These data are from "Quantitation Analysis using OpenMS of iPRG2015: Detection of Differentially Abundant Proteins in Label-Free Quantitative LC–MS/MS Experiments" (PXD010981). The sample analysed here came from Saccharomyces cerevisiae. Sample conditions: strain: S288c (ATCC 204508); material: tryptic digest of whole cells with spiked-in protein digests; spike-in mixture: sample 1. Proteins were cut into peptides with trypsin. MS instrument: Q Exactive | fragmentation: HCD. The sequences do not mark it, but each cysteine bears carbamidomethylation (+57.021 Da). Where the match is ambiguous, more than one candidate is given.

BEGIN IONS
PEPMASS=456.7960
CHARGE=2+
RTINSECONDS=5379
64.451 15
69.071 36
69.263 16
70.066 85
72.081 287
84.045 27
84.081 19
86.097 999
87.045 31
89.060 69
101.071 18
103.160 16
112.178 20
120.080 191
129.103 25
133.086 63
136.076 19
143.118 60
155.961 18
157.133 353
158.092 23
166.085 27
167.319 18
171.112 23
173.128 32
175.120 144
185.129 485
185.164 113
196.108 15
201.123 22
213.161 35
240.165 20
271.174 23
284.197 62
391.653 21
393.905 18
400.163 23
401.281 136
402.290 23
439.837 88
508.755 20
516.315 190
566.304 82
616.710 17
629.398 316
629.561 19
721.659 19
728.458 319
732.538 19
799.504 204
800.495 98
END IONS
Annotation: imm. V = 72.081 | imm. L/I = 86.097 | int AV-CO = 143.118 | a2 = 157.133 | y1-NH3 = 158.092 | int AV = 171.112 | y1 = 175.120 | b2 = 185.129 | int VL-CO = 185.164 | int VL = 213.161 | y2-NH3 = 271.174 | b3 = 284.197 | y4 = 516.315 | y5 = 629.398 | y7 = 799.504
ID: IAVLDILR 0.99
Calculated mass: 911.5804 Da
Error: -3.2 ppm
Cleavages seen: 5 of 7
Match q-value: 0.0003
Organism: Saccharomyces cerevisiae
Neutral mass: 911.577 Da